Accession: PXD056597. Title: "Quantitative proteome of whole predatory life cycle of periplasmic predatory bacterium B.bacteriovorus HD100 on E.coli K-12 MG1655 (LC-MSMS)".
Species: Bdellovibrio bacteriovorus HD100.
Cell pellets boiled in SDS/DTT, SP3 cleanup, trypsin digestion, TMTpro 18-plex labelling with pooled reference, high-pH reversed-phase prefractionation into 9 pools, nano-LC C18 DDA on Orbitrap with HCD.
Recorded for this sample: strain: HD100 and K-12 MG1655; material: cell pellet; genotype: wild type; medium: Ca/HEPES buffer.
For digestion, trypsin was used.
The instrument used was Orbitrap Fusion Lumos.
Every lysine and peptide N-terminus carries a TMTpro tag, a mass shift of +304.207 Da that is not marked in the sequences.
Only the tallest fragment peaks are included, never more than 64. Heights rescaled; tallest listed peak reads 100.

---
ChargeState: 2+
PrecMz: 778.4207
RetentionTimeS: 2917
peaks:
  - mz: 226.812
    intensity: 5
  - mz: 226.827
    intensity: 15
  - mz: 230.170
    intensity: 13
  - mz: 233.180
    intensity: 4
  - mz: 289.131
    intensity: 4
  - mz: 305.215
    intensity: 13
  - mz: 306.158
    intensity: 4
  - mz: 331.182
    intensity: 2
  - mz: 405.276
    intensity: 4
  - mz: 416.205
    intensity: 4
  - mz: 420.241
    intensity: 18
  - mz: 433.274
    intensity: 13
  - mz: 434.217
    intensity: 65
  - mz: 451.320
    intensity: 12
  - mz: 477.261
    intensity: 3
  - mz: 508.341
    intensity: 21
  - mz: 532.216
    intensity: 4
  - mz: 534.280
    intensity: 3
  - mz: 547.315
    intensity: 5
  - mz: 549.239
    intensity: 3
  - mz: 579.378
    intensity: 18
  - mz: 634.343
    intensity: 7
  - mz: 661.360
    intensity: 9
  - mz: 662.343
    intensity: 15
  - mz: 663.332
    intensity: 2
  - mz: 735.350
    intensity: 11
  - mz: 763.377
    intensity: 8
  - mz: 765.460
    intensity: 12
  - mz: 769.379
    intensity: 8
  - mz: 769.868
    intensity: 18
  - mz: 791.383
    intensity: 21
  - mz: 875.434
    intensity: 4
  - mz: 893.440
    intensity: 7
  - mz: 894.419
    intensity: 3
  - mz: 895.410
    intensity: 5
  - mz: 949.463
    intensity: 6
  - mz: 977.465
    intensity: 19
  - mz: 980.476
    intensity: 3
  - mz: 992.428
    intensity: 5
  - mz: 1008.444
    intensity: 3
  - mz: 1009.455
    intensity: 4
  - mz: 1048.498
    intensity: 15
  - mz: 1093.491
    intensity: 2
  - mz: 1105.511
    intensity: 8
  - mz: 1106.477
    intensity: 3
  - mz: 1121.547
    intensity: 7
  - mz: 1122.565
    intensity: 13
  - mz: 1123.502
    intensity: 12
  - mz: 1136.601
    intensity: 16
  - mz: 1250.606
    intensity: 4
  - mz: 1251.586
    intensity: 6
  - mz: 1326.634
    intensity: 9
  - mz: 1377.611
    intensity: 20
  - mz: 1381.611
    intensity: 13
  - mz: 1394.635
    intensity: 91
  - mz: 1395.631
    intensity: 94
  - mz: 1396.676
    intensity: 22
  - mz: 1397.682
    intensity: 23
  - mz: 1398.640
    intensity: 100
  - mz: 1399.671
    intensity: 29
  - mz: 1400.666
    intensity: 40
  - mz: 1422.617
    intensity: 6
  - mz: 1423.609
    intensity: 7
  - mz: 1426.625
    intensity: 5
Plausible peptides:
#1 DGGQEWAGK	99%
Molecular formula: C56[13C]14H108N14[15N]4O21
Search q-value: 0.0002
Organism: Bdellovibrio bacteriovorus
Neutral mass: 1554.827 Da
Matched peaks: {"305.22": "cleaved tag", "420.24": "b1", "451.32": "y1", "477.26": "b2", "508.34": "y2", "534.28": "b3", "579.38": "y3", "634.34": "a4", "662.34": "b4", "765.46": "y4", "791.38": "b5", "949.46": "a6", "977.47": "b6", "1048.50": "b7", "1105.51": "b8", "1136.60": "y8"}
Looks chimeric with: QNNMTLDQMR, 2+, precursor 777.89. Ions: y2 306.16, y3 434.22, b2 547.32, b3 661.36, y6 763.38, b5 893.44, y7 894.42